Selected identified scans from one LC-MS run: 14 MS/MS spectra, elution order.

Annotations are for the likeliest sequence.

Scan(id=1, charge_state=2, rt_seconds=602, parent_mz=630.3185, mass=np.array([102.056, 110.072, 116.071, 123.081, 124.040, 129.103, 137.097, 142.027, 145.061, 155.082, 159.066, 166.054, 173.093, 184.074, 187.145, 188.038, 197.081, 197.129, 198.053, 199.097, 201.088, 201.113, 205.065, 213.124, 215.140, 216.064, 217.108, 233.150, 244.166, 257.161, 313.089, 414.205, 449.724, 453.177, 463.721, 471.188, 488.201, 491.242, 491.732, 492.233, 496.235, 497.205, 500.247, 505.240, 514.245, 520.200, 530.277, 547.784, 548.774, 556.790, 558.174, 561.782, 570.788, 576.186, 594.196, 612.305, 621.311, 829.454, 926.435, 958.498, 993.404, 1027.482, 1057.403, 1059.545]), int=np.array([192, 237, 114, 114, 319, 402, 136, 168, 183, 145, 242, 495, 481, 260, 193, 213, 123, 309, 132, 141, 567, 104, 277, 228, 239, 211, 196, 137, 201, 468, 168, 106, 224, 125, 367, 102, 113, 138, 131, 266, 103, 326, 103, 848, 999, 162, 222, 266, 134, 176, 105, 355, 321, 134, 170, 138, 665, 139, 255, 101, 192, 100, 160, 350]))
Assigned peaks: 233.150 -> y2; 829.454 -> y7; 958.498 -> y8; 1059.545 -> y9; 530.277 -> y9(2+); 201.088 -> b2; 926.435 -> b8; 463.721 -> b8(2+); 1027.482 -> b9; 514.245 -> b9(2+); 570.788 -> b10(2+); 102.056 -> y1-18; 215.140 -> y2-18; 505.240 -> b9-18(2+); 561.782 -> b10-18(2+); 173.093 -> a2; 621.311 -> p-18(2+); 110.072 -> imm(H)
Possible sequences:
#1 AETETRTHTLT, confident, 99%
Modifications: none
Chemical formula: C51H86N16O21
Monoisotopic mass: 1258.6153 Da
Precursor mass error: +5.6 ppm
Source protein: Neurosecretory protein VGF (Vgf, Q0VGU4)
Protein's organism: Mus musculus

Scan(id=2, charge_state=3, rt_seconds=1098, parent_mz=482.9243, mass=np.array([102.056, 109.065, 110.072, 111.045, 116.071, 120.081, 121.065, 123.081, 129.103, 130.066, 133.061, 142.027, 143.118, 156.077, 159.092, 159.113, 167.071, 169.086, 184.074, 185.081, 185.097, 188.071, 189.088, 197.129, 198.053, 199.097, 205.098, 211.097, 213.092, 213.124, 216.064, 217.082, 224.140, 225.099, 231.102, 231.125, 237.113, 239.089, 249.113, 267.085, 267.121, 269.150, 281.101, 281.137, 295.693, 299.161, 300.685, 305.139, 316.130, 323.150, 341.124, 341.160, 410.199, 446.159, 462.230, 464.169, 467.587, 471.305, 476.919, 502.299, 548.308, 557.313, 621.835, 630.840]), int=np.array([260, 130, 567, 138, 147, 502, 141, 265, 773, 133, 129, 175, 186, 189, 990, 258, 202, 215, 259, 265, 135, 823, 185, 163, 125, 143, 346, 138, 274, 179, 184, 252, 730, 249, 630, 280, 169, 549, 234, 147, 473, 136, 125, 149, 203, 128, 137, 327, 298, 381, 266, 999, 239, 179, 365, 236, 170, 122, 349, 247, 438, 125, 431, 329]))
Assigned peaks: 205.098 -> y1; 471.305 -> b4; 557.313 -> b9(2+); 621.835 -> b10(2+); 316.130 -> y2-18; 300.685 -> b5-18(2+); 548.308 -> b9-18(2+); 159.113 -> a2; 476.919 -> p-18(3+); 102.056 -> imm(E); 110.072 -> imm(H); 120.081 -> imm(F); 159.092 -> imm(W)
Possible sequences:
#1 SVRKFTEKHEW, fairly confident, 90%
Modifications: none
Chemical formula: C66H99N19O18
Monoisotopic mass: 1445.7415 Da
Precursor mass error: +6.6 ppm
Source protein: Glycine cleavage system H protein, mitochondrial (Gcsh, Q91WK5)
Protein's organism: Mus musculus

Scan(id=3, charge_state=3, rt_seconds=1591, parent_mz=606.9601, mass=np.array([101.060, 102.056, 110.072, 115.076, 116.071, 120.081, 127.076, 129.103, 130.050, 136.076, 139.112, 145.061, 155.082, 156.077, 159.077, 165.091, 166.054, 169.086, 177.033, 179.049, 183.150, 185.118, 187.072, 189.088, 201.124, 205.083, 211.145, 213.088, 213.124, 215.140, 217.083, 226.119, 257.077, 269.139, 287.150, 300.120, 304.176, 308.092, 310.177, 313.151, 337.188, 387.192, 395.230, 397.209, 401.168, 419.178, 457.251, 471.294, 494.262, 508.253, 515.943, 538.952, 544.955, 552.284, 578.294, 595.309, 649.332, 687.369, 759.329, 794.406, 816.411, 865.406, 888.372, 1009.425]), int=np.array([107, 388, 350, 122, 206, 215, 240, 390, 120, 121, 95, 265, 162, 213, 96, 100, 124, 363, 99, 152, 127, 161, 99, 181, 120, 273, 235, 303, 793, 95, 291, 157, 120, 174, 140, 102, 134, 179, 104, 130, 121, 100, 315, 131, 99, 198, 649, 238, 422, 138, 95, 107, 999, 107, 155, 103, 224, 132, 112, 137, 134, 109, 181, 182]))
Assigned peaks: 205.083 -> y2; 155.082 -> b2; 226.119 -> b3; 313.151 -> b4; 578.294 -> b7; 649.332 -> b8; 865.406 -> b19(2+); 187.072 -> y2-18; 102.056 -> imm(E)
Possible sequences:
#1 PGASPPAAPGPKDSPGETDA, fairly confident, 90%
Modifications: none
Chemical formula: C77H119N21O30
Monoisotopic mass: 1817.8432 Da
Precursor mass error: +8.4 ppm
Source protein: Glutaminase kidney isoform, mitochondrial (Gls, D3Z7P3)
Protein's organism: Mus musculus

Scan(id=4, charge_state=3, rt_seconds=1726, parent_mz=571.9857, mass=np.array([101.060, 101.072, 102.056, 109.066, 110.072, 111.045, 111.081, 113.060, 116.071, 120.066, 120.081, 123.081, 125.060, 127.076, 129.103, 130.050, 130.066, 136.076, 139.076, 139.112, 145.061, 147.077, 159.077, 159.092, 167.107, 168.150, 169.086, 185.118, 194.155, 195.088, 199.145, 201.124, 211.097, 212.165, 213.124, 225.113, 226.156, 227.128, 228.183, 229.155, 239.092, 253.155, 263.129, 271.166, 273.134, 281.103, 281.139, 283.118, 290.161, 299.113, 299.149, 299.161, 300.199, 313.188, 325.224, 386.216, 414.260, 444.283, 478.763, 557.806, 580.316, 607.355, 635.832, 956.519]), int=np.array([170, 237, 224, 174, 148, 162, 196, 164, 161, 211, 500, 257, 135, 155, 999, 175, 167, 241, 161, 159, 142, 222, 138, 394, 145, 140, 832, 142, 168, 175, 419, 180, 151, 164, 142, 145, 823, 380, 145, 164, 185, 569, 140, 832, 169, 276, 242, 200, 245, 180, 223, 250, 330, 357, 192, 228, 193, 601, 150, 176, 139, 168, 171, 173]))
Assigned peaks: 120.066 -> y1; 444.283 -> y4; 956.519 -> b10; 478.763 -> b10(2+); 635.832 -> b12(2+); 102.056 -> y1-18; 201.124 -> y2-18; 159.077 -> a2; 101.072 -> imm(Q); 159.092 -> imm(W)
Possible sequences:
#1 GEKKLTGGANWQPKVT, fairly confident, 90%
Modifications: none
Chemical formula: C76H124N22O23
Monoisotopic mass: 1712.9210 Da
Precursor mass error: +8.3 ppm
Source protein: Clathrin coat assembly protein AP180 (Snap91, Q61548)
Protein's organism: Mus musculus

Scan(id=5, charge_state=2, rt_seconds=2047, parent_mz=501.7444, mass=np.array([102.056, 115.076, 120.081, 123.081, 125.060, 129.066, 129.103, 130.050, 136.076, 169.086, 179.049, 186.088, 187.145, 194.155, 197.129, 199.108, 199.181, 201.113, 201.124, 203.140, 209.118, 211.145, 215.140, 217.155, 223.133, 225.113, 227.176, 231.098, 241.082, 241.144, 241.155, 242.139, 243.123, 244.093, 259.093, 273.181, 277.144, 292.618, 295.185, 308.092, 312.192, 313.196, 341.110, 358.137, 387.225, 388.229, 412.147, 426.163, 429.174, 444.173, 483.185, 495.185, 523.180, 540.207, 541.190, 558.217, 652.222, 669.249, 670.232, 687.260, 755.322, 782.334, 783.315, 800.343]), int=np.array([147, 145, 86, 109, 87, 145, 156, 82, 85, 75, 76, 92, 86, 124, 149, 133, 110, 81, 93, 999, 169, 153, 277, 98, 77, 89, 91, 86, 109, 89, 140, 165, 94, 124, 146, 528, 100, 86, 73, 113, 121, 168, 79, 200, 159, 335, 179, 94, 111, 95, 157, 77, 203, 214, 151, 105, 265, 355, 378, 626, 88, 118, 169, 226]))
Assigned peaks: 203.140 -> y2; 259.093 -> b2; 444.173 -> b4; 558.217 -> b6; 687.260 -> b7; 800.343 -> b8; 241.082 -> b2-18; 426.163 -> b4-18; 483.185 -> b5-18; 540.207 -> b6-18; 541.190 -> b6-17; 669.249 -> b7-18; 670.232 -> b7-17; 782.334 -> b8-18; 783.315 -> b8-17; 102.056 -> a1; 231.098 -> a2; 244.093 -> internal-GGE; 358.137 -> internal-NGGE
Possible sequences:
#1 EEANGGEILA, confident, 99%
Modifications: none
Chemical formula: C41H67N11O18
Monoisotopic mass: 1001.4666 Da
Precursor mass error: +7.7 ppm
Source protein: Proenkephalin-A (Penk, P22005)
Protein's organism: Mus musculus

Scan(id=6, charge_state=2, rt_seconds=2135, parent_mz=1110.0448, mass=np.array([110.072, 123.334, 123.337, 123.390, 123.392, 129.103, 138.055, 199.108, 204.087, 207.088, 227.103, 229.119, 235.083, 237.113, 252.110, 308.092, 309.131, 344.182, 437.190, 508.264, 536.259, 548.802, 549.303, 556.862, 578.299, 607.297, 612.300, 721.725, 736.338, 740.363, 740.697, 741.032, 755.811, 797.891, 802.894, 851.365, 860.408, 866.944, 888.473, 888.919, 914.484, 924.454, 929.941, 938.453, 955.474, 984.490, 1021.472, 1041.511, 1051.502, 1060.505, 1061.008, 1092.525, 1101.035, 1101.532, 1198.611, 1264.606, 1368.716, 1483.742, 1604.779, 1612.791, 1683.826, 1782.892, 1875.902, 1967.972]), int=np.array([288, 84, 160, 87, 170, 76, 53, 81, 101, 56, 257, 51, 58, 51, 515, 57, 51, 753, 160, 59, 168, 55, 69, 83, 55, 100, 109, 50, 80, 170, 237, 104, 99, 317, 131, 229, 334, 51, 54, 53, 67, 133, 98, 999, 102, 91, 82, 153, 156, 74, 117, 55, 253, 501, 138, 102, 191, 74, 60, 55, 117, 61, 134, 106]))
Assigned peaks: 344.182 -> y3; 955.474 -> y9; 1198.611 -> y11; 1368.716 -> y13; 1483.742 -> y14; 1612.791 -> y15; 1683.826 -> y16; 1782.892 -> y17; 1967.972 -> y19; 984.490 -> y19(2+); 1041.511 -> y20(2+); 252.110 -> b2; 309.131 -> b3; 437.190 -> b4; 536.259 -> b5; 607.297 -> b6; 736.338 -> b7; 851.365 -> b8; 1021.472 -> b10; 1264.606 -> b12; 1604.779 -> b15; 802.894 -> b15(2+); 860.408 -> b16(2+); 888.919 -> b17(2+); 1875.902 -> b18; 938.453 -> b18(2+); 1051.502 -> b20(2+); 229.119 -> y2-18; 797.891 -> y15-18(2+); 235.083 -> b2-17; 929.941 -> b18-17(2+); 508.264 -> a5; 1101.035 -> p-18(2+); 1101.532 -> p-17(2+); 199.108 -> internal-PE-28; 227.103 -> internal-PE; 612.300 -> internal-PKDDGV; 110.072 -> imm(H)
Possible sequences:
#1 HNGQVAEDAVSRPKDDGVPEV, confident, 99%
Modifications: none
Chemical formula: C92H147N29O35
Monoisotopic mass: 2218.0614 Da
Precursor mass error: +6.1 ppm
Source protein: Neurosecretory protein VGF (Vgf, Q0VGU4)
Protein's organism: Mus musculus

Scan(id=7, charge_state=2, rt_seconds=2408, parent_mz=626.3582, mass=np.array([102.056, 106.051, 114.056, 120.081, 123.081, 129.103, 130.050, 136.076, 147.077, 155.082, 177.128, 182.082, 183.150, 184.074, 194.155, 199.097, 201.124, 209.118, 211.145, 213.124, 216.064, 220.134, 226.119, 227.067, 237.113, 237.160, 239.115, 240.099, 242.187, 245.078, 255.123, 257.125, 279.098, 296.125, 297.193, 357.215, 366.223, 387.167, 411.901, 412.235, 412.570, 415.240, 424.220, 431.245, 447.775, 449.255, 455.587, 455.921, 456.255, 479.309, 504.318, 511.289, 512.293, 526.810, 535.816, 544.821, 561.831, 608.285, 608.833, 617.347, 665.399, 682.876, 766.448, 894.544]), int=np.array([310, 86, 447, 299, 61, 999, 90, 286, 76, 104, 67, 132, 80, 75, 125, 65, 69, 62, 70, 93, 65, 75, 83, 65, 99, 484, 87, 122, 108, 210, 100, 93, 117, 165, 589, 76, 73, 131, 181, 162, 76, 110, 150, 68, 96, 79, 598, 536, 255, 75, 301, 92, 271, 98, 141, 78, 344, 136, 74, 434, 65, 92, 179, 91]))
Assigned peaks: 182.082 -> y1; 296.125 -> y2; 424.220 -> y3; 665.399 -> y5; 766.448 -> y6; 894.544 -> y7; 447.775 -> y7(2+); 504.318 -> y8(2+); 561.831 -> y9(2+); 245.078 -> b2; 535.816 -> b9(2+); 279.098 -> y2-17; 227.067 -> b2-18; 526.810 -> b9-18(2+); 102.056 -> a1; 617.347 -> p-18(2+); 357.215 -> internal-DIK; 136.076 -> imm(Y)
Possible sequences:
#1 EDIKTKIKNY, confident, 99%
Modifications: none
Chemical formula: C56H94N14O18
Monoisotopic mass: 1250.6871 Da
Precursor mass error: +11.8 ppm
Source protein: Cytochrome c oxidase subunit 6B1 (Cox6b1, P56391)
Protein's organism: Mus musculus

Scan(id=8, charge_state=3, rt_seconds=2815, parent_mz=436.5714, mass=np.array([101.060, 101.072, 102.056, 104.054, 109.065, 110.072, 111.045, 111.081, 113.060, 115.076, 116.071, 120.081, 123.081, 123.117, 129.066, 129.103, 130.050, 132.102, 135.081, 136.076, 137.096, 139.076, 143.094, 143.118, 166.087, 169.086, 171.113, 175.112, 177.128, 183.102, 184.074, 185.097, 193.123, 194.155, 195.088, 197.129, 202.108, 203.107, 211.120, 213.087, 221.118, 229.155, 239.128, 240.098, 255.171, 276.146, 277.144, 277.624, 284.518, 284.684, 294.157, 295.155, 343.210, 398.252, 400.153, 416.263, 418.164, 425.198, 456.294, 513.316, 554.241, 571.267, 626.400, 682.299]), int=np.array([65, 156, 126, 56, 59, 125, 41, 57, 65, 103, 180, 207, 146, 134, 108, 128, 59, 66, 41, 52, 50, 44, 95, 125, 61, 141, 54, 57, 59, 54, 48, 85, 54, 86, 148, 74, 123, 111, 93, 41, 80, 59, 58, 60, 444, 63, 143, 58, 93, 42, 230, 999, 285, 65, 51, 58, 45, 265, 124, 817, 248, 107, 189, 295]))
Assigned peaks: 116.071 -> y1; 343.210 -> y3; 456.294 -> y4; 513.316 -> y5; 626.400 -> y6; 195.088 -> b2; 294.157 -> b3; 425.198 -> b4; 554.241 -> b5; 277.624 -> b5(2+); 682.299 -> b6; 276.146 -> b3-18; 398.252 -> internal-GIAR; 101.072 -> imm(Q); 102.056 -> imm(E); 104.054 -> imm(M); 110.072 -> imm(H)
Possible sequences:
#1 HGVMEQLGIARP, confident, 99%
Modifications: none
Chemical formula: C56H94N18O16S
Monoisotopic mass: 1306.6816 Da
Precursor mass error: +8.2 ppm
Source protein: Neuroendocrine protein 7B2 (Scg5, P12961)
Protein's organism: Mus musculus

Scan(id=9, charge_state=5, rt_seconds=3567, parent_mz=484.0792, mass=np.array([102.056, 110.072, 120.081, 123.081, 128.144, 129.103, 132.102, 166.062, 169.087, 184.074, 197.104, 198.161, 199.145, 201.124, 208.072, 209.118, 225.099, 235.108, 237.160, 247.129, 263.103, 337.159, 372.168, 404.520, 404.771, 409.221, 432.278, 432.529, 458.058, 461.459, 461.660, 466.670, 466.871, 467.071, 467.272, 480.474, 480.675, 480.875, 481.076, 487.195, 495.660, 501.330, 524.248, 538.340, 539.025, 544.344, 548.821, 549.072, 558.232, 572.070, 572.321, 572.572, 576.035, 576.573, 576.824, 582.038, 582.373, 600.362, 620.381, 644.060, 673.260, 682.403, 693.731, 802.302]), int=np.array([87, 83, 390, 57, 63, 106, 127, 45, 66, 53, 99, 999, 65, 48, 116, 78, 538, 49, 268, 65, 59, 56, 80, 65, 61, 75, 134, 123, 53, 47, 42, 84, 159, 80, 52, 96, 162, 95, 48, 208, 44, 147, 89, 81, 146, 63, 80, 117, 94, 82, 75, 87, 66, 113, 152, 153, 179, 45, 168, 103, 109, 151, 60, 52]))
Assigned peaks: 132.102 -> y1; 247.129 -> y2; 501.330 -> y12(3+); 539.025 -> y13(3+); 582.038 -> y14(3+); 620.381 -> y15(3+); 644.060 -> y16(3+); 682.403 -> y17(3+); 466.670 -> y19(5+); 225.099 -> b2; 372.168 -> b3; 487.195 -> b4; 558.232 -> b5; 673.260 -> b6; 802.302 -> b7; 197.104 -> a2; 480.474 -> p-18(5+); 480.675 -> p-17(5+); 102.056 -> imm(E); 110.072 -> imm(H); 120.081 -> imm(F); 466.871 -> y19(5+) iso1; 467.071 -> y19(5+) iso2; 467.272 -> y19(5+) iso3; 480.875 -> p-17(5+) iso1; 481.076 -> p-17(5+) iso2; 582.373 -> y14(3+) iso1
Possible sequences:
#1 SHFDADEIKRLGKRFKKLDL, fairly confident, 90%
Modifications: none
Chemical formula: C109H178N32O30
Monoisotopic mass: 2415.3387 Da
Precursor mass error: +8.7 ppm
Source protein: Calcineurin subunit B type 1 (Ppp3r1, Q63810)
Protein's organism: Mus musculus

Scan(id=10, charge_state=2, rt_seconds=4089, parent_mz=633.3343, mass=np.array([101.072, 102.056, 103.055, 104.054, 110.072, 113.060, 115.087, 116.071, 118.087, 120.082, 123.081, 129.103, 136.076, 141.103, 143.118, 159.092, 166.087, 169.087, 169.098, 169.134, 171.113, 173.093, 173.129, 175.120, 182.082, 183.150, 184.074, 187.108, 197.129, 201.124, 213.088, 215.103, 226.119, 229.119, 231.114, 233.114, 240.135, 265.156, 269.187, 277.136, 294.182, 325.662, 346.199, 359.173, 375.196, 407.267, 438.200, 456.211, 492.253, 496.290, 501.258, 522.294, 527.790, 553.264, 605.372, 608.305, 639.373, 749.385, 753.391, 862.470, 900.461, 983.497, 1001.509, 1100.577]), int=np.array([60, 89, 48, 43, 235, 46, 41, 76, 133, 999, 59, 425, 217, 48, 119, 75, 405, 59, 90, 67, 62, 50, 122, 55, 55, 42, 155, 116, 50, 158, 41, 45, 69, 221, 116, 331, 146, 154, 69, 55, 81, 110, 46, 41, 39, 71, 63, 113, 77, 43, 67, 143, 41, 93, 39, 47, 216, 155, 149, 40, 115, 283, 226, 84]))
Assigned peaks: 166.087 -> y1; 265.156 -> y2; 496.290 -> b5; 753.391 -> b8; 900.461 -> b9; 1001.509 -> b10; 501.258 -> b10(2+); 1100.577 -> b11; 226.119 -> b2-17; 608.305 -> b6-17; 983.497 -> b10-18; 492.253 -> b10-18(2+); 102.056 -> imm(E); 120.082 -> imm(F)
Possible sequences:
#1 KNGPVEGAFTVF, fairly confident, 90%
Modifications: none
Chemical formula: C59H88N14O17
Monoisotopic mass: 1264.6452 Da
Precursor mass error: +7.0 ppm
Source protein: Cathepsin B (Ctsb, P10605)
Protein's organism: Mus musculus

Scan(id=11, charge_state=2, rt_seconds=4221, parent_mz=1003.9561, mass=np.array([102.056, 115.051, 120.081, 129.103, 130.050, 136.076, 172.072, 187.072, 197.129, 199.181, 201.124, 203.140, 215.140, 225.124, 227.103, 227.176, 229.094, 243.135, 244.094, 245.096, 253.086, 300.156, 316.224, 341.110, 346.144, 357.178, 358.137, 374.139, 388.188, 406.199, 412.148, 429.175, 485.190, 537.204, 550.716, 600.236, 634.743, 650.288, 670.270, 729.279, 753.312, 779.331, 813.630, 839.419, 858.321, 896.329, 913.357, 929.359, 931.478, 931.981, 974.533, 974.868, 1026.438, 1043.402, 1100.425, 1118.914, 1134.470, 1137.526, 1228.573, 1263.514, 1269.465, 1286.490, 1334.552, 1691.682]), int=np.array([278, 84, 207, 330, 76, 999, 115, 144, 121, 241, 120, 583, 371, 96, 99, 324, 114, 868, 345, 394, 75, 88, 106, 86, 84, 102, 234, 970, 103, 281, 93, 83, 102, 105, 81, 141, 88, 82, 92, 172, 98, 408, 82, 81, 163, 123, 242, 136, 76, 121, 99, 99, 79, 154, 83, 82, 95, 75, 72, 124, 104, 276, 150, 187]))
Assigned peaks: 203.140 -> y2; 316.224 -> y3; 1228.573 -> y12; 243.135 -> b2; 406.199 -> b3; 650.288 -> b5; 779.331 -> b6; 1134.470 -> b9; 1263.514 -> b10; 1334.552 -> b11; 1691.682 -> b15; 225.124 -> b2-18; 388.188 -> b3-18; 102.056 -> a1; 215.140 -> a2; 229.094 -> internal-NGG; 244.094 -> internal-GGE; 300.156 -> internal-GEI; 357.178 -> internal-GGEI; 358.137 -> internal-NGGE; 374.139 -> internal-PM(+15.99)E; 485.190 -> internal-EPEE; 537.204 -> internal-YPM(+15.99)E; 600.236 -> internal-PM(+15.99)EPE; 670.270 -> internal-PEEEAN; 729.279 -> internal-PM(+15.99)EPEE; 136.076 -> imm(Y)
Possible sequences:
#1 ELYPM(+15.99)EPEEEANGGEILA, confident, 99%
Modifications: oxidation on M5
Chemical formula: C86H131N19O34S
Monoisotopic mass: 2005.8827 Da
Precursor mass error: +7.5 ppm
Source protein: Proenkephalin-A (Penk, P22005)
Protein's organism: Mus musculus

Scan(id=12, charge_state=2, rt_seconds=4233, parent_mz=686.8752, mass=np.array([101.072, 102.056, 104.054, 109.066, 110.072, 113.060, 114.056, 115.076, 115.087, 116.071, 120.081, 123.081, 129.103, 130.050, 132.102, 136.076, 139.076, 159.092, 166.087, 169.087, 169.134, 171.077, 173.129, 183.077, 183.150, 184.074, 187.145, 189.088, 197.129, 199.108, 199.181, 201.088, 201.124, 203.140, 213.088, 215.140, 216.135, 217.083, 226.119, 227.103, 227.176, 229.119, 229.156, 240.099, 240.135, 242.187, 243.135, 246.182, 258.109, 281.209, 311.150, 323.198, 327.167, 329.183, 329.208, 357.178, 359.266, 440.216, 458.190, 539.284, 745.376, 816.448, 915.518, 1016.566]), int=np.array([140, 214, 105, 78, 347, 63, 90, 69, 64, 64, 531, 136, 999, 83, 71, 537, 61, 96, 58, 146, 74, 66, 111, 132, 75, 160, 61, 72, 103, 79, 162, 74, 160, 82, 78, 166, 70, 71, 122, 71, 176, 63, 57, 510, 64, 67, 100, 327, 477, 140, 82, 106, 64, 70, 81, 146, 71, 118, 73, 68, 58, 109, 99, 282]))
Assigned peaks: 246.182 -> y2; 359.266 -> y3; 816.448 -> y7; 915.518 -> y8; 1016.566 -> y9; 114.056 -> b1; 201.088 -> b2; 258.109 -> b3; 357.178 -> b4; 229.156 -> y2-17; 183.077 -> b2-18; 240.099 -> b3-18; 440.216 -> b5-18; 539.284 -> b6-18; 329.183 -> a4; 458.190 -> internal-VNDE; 102.056 -> imm(E)
Possible sequences:
#1 (+42.01)-ASGVTVNDEVIKV, confident, 99%
Modifications: acetylation on the N-terminus
Chemical formula: C59H101N15O22
Monoisotopic mass: 1371.7246 Da
Precursor mass error: +8.2 ppm
Source protein: Cofilin-2 (Cfl2, P45591)
Protein's organism: Mus musculus

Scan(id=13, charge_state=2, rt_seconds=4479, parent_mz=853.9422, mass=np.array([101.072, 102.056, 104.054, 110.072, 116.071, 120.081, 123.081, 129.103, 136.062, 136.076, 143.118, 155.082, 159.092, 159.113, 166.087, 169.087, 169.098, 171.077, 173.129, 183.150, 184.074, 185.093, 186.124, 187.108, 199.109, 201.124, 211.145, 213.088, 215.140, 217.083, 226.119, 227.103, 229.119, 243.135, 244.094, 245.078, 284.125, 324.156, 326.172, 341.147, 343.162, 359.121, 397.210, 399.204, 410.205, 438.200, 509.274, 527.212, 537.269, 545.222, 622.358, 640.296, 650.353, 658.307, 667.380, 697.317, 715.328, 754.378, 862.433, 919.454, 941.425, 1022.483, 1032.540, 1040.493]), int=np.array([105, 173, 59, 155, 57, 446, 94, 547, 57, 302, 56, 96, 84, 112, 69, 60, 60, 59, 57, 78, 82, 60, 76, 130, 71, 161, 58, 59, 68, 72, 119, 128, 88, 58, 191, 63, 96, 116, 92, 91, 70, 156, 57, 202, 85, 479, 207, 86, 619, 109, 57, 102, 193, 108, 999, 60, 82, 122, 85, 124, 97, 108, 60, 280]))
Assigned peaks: 667.380 -> y6; 187.108 -> b2; 545.222 -> b5; 658.307 -> b6; 715.328 -> b7; 941.425 -> b9; 1040.493 -> b10; 650.353 -> y6-17; 1032.540 -> y10-17; 169.098 -> b2-18; 284.125 -> b3-18; 527.212 -> b5-18; 640.296 -> b6-18; 697.317 -> b7-18; 1022.483 -> b10-18; 159.113 -> a2; 324.156 -> internal-PPE; 326.172 -> internal-PEV; 341.147 -> internal-PEN; 343.162 -> internal-VDQ; 359.121 -> internal-DQD; 397.210 -> internal-LGPE; 438.200 -> internal-PPEN; 537.269 -> internal-PPENV; 101.072 -> imm(Q); 102.056 -> imm(E)
Possible sequences:
#1 SVDQDLGPEVPPENVL-(-0.98), fairly confident, 90%
Modifications: amidation on the C-terminus
Chemical formula: C74H119N19O27
Monoisotopic mass: 1705.8523 Da
Precursor mass error: +10.3 ppm
Source protein: ProSAAS (Pcsk1n, Q9QXV0)
Protein's organism: Mus musculus

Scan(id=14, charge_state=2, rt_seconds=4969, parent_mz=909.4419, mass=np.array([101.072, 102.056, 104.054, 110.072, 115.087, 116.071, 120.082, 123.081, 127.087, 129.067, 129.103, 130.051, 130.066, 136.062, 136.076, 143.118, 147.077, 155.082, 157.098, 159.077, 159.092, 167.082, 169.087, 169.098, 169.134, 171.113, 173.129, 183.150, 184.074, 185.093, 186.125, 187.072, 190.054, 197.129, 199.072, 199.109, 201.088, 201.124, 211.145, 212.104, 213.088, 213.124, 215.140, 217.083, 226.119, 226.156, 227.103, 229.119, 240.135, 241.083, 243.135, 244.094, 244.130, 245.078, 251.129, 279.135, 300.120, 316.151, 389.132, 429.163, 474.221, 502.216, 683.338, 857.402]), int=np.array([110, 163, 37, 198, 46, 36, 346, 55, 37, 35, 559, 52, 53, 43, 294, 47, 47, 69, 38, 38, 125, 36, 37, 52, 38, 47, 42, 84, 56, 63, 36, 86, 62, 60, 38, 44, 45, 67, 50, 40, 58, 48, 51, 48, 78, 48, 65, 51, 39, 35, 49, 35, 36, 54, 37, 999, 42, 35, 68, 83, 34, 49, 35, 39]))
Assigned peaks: 279.135 -> y2; 187.072 -> b2; 389.132 -> b4; 502.216 -> b5; 857.402 -> b8; 159.077 -> a2; 474.221 -> a5; 316.151 -> internal-SDI; 101.072 -> imm(Q); 102.056 -> imm(E); 136.076 -> imm(Y)
Possible sequences:
#1 ADSDILQNPLAENGTPY, fairly confident, 90%
Modifications: none
Chemical formula: C78H120N20O30
Monoisotopic mass: 1816.8479 Da
Precursor mass error: +11.7 ppm
Source protein: VIP peptides (Vip, P32648)
Protein's organism: Mus musculus

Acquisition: The sample was obtained from Mus musculus. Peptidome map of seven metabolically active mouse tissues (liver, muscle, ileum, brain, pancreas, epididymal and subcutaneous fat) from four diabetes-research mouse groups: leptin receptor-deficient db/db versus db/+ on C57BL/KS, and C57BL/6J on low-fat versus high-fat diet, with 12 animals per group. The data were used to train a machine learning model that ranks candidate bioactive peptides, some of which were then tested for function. Sample details: material: brain; strain: C57BL/KS; genotype: Lepr db/+; health: lean control; time: age 15 weeks. Peptides analyzed as is, no protease digest. The experiment used HCD for fragmentation.